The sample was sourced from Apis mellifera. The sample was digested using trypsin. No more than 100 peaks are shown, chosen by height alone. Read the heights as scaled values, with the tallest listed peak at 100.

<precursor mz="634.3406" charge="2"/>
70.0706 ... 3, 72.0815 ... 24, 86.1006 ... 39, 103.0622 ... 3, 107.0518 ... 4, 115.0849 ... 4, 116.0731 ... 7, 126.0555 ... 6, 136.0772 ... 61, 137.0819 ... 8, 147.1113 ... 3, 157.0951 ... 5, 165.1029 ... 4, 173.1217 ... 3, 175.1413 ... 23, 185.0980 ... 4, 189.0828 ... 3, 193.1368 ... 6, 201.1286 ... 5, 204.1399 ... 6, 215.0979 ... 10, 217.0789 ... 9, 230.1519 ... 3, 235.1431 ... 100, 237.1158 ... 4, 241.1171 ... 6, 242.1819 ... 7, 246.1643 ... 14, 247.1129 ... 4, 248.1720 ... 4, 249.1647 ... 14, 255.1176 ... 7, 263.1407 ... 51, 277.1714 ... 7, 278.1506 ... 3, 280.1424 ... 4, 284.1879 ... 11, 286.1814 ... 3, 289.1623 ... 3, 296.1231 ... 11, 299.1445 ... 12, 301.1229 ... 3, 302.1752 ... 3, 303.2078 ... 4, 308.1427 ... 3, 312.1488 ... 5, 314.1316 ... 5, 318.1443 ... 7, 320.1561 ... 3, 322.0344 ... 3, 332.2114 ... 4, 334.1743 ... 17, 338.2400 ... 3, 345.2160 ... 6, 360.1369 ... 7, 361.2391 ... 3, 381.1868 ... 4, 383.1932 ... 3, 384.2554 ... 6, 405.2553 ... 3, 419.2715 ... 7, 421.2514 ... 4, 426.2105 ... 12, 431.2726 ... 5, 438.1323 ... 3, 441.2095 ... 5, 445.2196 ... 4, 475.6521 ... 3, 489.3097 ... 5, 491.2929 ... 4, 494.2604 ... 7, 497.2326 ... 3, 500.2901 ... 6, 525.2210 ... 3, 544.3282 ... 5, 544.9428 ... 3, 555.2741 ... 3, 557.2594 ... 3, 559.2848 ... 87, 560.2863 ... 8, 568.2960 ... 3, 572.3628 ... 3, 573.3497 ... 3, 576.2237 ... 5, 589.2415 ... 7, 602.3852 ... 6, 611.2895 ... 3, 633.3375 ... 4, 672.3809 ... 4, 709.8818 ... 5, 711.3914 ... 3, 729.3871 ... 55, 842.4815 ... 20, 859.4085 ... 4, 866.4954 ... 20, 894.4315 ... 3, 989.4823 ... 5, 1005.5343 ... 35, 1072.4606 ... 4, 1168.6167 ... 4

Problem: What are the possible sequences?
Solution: VYYLGIPSEAR (99%)

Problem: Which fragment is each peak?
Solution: 72.08 is imm(V) | 136.08 is imm(Y) | 137.08 is imm(Y) isotope | 235.14 is a2 | 246.16 is y2 | 263.14 is b2 | 280.14 is y5++ | 296.12 is int. PSE-H2O | 314.13 is int. PSE | 334.17 is int. YLG | 426.21 is b3 | 445.22 is y4-NH3 | 494.26 is y9-H2O++ | 559.28 is y5 | 560.29 is y5 isotope | 672.38 is y6 | 711.39 is y7-H2O | 729.39 is y7 | 842.48 is y8 | 1005.53 is y9 | 1168.62 is y10

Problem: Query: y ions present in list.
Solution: y2, y5, y6, y7, y8, y9 and y10.